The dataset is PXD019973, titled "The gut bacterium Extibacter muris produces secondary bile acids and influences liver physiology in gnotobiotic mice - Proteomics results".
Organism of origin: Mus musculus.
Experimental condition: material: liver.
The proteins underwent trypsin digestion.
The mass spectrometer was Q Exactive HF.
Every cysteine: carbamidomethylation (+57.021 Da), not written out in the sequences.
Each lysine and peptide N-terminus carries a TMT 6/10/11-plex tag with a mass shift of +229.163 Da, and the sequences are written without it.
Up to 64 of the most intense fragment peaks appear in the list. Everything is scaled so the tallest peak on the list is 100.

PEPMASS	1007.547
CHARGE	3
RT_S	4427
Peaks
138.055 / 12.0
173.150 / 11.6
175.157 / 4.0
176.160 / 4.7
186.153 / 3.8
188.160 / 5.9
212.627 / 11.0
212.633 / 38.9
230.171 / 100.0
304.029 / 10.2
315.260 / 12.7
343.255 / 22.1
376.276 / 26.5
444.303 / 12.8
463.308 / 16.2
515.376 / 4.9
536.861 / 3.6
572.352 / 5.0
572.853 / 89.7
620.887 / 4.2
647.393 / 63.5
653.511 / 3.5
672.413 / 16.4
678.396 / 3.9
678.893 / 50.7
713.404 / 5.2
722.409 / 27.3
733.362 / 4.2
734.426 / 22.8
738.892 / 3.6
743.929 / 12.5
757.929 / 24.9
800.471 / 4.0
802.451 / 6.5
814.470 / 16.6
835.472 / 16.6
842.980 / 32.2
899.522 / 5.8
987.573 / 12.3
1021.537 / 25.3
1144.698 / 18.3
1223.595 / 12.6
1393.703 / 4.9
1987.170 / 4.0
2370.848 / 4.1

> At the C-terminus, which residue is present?
Lysine (K)

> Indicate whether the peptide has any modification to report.
None to report.

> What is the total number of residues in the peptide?
23 residues in total.

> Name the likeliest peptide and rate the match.
ITVEKDPDSALGISDGETSPSSK
Confidence: very high

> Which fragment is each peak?
376.276 = y1, 463.308 = y2, 647.393 = y4, 734.426 = y5, 835.472 = y6, 1021.537 = y8, 1223.595 = y10, 1393.703 = y12, 343.255 = b1, 444.303 = b2, 672.413 = b4, 1144.698 = b6, 572.853 = b6 2+, 678.893 = b8 2+, 722.409 = b9 2+, 757.929 = b10 2+, 814.470 = b11 2+, 842.980 = b12 2+, 899.522 = b13 2+, 713.404 = b9-H2O 2+, 315.260 = a1, 515.376 = a3, 230.171 = whole tag

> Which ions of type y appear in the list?
y1, y2, y4, y5, y6, y8, y10 and y12.

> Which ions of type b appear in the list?
b1, b2, b4, b6, b8, b9, b10, b11, b12 and b13.

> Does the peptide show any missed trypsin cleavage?
1 missed, following K5.